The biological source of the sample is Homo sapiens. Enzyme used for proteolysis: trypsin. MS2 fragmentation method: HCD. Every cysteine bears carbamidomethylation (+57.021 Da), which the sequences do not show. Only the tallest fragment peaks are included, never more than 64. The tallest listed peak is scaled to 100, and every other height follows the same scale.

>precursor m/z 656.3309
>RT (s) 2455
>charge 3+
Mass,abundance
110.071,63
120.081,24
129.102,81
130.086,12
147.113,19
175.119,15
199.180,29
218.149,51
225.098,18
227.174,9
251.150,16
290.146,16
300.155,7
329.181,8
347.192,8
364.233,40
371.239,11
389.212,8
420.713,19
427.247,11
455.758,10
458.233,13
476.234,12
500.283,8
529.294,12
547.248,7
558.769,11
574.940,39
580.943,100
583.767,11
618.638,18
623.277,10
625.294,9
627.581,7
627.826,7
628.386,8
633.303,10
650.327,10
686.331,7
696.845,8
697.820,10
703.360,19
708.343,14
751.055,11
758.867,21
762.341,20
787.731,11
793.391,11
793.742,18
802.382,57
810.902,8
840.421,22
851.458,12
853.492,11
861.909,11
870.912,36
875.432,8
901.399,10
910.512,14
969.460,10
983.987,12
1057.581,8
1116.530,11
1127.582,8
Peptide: ILHSTGLEFQ[Deamidated]HQVEEAK - near certain
Modifications: deamidation on Q10 | Molecular formula: C87H135N23O29 | Theoretical neutral mass: 1965.9796 Da | Explained intensity: 70% | From protein: Gamma-tubulin complex component 5 (TUBGCP5, Q96RT8) | Measured neutral mass: 1965.971 Da | Order not fixed by the main ion series: G6-E8
Peak labels:
y1+: 147.113
y2+: 218.149
y3+: 347.192
y4+: 476.234
y6+: 703.360
y7+: 840.421
y7++: 420.713
y8+: 969.460
y9+: 1116.530
y9++: 558.769
y12++: 708.343
y13++: 758.867
y14++: 802.382
y15++: 870.912
y15+++: 580.943
y16+++: 618.638
b2+: 227.174
b3+: 364.233
b8+: 851.458
b10+: 1127.582
b12++: 696.845
b14++: 810.902
b15++: 875.432
y1-H2O+: 129.102
y1-NH3+: 130.086
y3-H2O+: 329.181
y6-NH3+: 686.331
y15-H2O++: 861.909
a2+: 199.180
precursor-H2O+++: 650.327
int HS: 225.098
int LH: 251.150
int GLE: 300.155
imm(H): 110.071
imm(F): 120.081
Likely also present: LKEGLIHEQDTVAQFGPQKEPVR [z=4] - y1+ 175.119, y3+ 371.239, y4+ 500.283, y7+ 853.492, y8+ 910.512, y9+ 1057.581